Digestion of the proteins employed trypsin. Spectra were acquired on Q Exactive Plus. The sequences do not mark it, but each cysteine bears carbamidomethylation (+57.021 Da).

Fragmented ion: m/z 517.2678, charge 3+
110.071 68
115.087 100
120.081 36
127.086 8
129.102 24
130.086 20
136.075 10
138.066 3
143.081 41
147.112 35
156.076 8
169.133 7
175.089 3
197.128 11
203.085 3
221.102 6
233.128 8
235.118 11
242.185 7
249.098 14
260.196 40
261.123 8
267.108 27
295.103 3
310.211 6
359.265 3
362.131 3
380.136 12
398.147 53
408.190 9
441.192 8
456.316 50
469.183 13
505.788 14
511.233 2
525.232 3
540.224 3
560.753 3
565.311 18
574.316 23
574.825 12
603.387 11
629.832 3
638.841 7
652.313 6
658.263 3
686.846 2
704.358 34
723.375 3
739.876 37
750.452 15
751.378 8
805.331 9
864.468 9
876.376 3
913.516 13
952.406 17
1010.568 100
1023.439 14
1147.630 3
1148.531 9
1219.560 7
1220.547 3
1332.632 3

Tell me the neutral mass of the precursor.
1548.782 Da = 3 × (m/z − 1.00728).

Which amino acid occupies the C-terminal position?
Lysine, symbol K.

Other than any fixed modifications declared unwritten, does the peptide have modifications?
No modification to report.

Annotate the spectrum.
147.112 y1
260.196 y2
359.265 y3
456.316 y4
603.387 y5
750.452 y6
913.516 y7
1010.568 y8
505.788 y8++
1147.630 y9
574.316 y9++
638.841 y10++
704.358 y11++
739.876 y12++
143.081 b2
540.224 b5
129.102 y1-H2O
130.086 y1-NH3
242.185 y2-H2O
629.832 y10-H2O++
115.087 a2
169.133 int PV-CO
175.089 int AM-CO
197.128 int PV
203.085 int AM
233.128 int PY-CO
235.118 int HP
249.098 int EH-H2O
261.123 int PY
267.108 int EH
310.211 int PVL
380.136 int MEH-H2O
398.147 int MEH
408.190 int PYF
469.183 int AMEH
652.313 int PYFFP
751.378 int PYFFPV
110.071 H immonium
120.081 F immonium
136.075 Y immonium

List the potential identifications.
AAMEHPYFFPVLK (high, 99%)